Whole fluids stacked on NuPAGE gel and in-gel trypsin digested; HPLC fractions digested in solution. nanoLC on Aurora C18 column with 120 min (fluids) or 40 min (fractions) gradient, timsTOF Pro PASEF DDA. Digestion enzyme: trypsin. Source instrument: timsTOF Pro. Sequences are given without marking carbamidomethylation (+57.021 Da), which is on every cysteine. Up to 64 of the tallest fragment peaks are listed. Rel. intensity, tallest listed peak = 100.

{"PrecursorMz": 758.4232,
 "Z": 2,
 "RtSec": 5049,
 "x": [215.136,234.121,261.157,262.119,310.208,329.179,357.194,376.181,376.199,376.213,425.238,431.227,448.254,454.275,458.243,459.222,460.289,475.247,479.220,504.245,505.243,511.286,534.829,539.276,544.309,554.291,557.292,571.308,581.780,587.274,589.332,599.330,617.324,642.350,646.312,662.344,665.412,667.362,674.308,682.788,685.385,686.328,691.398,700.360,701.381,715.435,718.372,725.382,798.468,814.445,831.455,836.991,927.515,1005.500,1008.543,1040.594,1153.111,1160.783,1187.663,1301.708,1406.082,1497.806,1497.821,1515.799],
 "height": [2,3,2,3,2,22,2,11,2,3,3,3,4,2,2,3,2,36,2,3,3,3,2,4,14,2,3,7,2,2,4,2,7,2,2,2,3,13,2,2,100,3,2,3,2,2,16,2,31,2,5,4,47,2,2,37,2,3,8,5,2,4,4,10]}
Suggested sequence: TLNFIEIPIVDNK 0.99
Chemical formula: C70H114N16O21
Calculated monoisotopic mass: 1514.8344 Da
Error: -1.7 ppm
Matched intensity: 73%
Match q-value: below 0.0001
Protein match: Vitamin K-dependent protein C (LOC113114990, A0A6P6QXG0)
Residues: 338-350
Assignments:
261.157	y2
376.181	y3
475.247	y4
685.385	y6
798.468	y7
927.515	y8
1040.594	y9
1187.663	y10
1301.708	y11
215.136	b2
329.179	b3
589.332	b5
718.372	b6
831.455	b7
571.308	y5-NH3
642.350	y11-H2O 2+
458.243	b4-H2O
459.222	b4-NH3
700.360	b6-H2O
814.445	b7-NH3
234.121	int. NF-CO
262.119	int. NF
310.208	int. PIV
425.238	int. PIVD
504.245	int. NFIE
539.276	int. PIVDN